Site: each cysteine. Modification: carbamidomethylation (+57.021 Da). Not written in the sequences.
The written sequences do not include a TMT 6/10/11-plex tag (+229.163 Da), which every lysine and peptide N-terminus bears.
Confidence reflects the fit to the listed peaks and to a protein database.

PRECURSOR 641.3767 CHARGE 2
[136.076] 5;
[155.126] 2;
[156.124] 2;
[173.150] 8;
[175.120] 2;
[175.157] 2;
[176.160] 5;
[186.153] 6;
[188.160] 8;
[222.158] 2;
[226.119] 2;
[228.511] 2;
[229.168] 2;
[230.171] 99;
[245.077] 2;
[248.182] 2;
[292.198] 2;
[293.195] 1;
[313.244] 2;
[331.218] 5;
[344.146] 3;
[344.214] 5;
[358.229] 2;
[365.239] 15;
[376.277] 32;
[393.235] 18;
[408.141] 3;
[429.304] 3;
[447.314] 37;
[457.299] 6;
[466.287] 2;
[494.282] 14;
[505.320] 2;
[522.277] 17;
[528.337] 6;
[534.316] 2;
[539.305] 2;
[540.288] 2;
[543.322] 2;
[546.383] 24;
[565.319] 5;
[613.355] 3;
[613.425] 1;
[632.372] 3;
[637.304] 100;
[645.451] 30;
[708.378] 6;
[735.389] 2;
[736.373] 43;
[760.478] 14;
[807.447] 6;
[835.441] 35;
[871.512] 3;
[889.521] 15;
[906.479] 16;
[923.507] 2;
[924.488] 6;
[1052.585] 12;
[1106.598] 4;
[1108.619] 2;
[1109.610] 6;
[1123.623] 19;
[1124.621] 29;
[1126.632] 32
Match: YEDVVAK
Estimated confidence: 0.99
Molecular formula: C53[13C]8H98N10[15N]2O17
Precursor error: +0.5 ppm
Share of listed intensity explained: 72%
Observed mass: 1280.739 Da
Stretches of unproven order: none
Matched peaks: 637.304 = b3, 230.171 = cleaved tag, 736.373 = b4, 447.314 = y2, 835.441 = b5, 376.277 = y1, 645.451 = y4, 546.383 = y3, 393.235 = b1, 522.277 = b2, 906.479 = b6, 889.521 = y6, 365.239 = a1, 760.478 = y5, 494.282 = a2, 708.378 = a4, 807.447 = a5, 136.076 = imm. Y, 632.372 = parent-H2O++, 429.304 = y2-H2O, 871.512 = y6-H2O, 344.146 = internal EDV, 245.077 = internal ED

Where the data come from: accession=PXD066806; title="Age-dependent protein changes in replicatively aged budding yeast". Taxon: Saccharomyces cerevisiae. The sample: strain: BY4743 (diploid); material: isolated nuclei. The proteins had been digested by trypsin. Acquisition was done on Q Exactive.